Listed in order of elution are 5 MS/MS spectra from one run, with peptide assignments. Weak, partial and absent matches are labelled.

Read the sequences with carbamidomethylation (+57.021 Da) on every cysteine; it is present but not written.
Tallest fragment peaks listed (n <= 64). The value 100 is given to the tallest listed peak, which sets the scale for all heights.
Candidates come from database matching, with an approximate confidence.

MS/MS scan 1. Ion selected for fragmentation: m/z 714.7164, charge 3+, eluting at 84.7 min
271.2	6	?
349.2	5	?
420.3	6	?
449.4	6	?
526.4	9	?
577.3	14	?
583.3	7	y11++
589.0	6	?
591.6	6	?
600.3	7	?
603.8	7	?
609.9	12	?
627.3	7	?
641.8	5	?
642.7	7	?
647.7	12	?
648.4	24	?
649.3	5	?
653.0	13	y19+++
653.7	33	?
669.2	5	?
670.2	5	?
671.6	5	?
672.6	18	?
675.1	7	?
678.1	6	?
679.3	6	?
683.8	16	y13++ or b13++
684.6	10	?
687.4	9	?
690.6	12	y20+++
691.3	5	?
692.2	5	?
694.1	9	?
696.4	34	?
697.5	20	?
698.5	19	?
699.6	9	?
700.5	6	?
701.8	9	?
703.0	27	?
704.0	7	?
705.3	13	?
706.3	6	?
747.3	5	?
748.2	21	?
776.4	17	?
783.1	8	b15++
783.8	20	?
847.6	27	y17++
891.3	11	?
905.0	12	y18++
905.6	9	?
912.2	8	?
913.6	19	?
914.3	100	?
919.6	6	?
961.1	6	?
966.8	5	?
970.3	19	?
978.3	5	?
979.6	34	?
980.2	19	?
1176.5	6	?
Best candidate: AIM[+15.9949]DLGASVTFRSKAMGALGK as its M+2 isotope
Posterior probability: 0.85

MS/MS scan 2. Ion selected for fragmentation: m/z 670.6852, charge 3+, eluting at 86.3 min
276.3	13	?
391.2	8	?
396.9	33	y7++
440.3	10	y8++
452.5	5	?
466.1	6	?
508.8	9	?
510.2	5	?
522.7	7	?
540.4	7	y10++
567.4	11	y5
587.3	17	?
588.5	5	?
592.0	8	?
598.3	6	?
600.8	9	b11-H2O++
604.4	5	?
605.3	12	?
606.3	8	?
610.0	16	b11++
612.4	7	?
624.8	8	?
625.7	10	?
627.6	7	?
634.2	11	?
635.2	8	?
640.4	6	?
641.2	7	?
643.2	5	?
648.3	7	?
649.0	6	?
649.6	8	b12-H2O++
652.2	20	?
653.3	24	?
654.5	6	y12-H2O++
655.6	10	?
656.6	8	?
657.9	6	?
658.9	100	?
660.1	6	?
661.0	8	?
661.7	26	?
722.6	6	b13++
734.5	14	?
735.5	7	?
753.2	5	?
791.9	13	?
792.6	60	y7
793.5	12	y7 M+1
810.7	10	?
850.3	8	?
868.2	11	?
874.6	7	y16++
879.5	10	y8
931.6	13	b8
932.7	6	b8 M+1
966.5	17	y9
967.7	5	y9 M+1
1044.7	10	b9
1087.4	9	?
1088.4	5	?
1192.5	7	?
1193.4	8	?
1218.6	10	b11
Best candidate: YVGIHDFVISSPQGLDTR[+6.0201]
Posterior probability: 0.99
Precursor error: +1.2 ppm | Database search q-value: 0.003

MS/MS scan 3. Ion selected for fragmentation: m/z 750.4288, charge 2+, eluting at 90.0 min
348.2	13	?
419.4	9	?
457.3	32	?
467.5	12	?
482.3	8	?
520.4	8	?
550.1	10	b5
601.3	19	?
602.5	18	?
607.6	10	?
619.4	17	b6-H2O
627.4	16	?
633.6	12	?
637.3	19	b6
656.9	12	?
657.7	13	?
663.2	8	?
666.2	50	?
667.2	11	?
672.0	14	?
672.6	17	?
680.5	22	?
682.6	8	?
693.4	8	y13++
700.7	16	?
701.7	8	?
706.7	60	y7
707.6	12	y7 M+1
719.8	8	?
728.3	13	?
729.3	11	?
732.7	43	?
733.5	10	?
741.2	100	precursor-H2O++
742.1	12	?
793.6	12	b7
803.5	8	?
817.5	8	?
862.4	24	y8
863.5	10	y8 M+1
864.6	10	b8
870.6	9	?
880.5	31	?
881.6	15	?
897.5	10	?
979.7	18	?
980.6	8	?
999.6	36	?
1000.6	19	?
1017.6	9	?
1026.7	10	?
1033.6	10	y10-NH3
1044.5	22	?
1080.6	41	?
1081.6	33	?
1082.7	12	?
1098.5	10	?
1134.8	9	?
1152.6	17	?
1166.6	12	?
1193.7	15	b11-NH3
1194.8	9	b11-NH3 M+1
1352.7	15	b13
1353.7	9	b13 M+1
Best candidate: LYTATSRAAFKAAK as its M+1 isotope
Posterior probability: 0.45

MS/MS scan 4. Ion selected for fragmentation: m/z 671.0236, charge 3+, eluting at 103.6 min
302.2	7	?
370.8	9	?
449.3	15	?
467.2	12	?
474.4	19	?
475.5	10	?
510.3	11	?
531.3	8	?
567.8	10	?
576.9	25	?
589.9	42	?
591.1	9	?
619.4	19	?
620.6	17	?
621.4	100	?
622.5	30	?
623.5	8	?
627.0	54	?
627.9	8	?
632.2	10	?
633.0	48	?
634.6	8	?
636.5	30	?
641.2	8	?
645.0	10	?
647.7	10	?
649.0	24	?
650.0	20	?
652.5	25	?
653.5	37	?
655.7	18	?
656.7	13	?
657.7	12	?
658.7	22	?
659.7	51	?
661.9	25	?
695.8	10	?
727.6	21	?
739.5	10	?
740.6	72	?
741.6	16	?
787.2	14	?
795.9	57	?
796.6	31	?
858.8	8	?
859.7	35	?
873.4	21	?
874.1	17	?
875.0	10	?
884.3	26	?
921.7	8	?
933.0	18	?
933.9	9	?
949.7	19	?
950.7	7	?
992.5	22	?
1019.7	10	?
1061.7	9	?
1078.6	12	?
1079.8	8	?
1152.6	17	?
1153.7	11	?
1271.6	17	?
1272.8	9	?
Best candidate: unassigned

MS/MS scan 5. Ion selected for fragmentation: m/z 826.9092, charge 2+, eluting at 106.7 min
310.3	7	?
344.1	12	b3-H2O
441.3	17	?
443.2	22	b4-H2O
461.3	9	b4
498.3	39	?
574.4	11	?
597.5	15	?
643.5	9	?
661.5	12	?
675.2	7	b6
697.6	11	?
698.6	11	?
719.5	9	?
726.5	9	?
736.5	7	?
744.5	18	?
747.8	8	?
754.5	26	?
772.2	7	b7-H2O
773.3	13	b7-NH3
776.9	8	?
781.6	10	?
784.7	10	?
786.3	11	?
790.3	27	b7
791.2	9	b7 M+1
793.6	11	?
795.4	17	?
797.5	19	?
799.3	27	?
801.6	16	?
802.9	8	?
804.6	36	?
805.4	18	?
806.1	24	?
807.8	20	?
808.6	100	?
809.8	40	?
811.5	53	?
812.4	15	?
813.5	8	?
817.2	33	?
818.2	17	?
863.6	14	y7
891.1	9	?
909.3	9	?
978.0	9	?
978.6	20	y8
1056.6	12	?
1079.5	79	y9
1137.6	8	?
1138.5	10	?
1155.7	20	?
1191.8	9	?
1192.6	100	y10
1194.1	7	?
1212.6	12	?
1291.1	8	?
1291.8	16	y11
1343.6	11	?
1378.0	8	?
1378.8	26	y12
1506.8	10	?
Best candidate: NCSVITDLFVGMYK[+6.0201]
Posterior probability: 0.85
Precursor error: -0.4 ppm | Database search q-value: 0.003

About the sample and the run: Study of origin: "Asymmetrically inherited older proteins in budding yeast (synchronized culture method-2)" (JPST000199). Taxonomy: Saccharomyces cerevisiae. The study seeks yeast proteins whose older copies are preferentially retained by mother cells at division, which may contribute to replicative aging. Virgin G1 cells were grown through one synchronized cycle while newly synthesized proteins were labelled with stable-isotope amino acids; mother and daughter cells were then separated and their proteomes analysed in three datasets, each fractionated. Sample details: run type: fraction series; material: mother cells; time: one synchronized cell cycle from virgin G1 cells; fraction: 8. Proteins were digested with trypsin. Measured on LTQ Orbitrap. Low-resolution MS/MS; allow 0.5 m/z on fragment masses.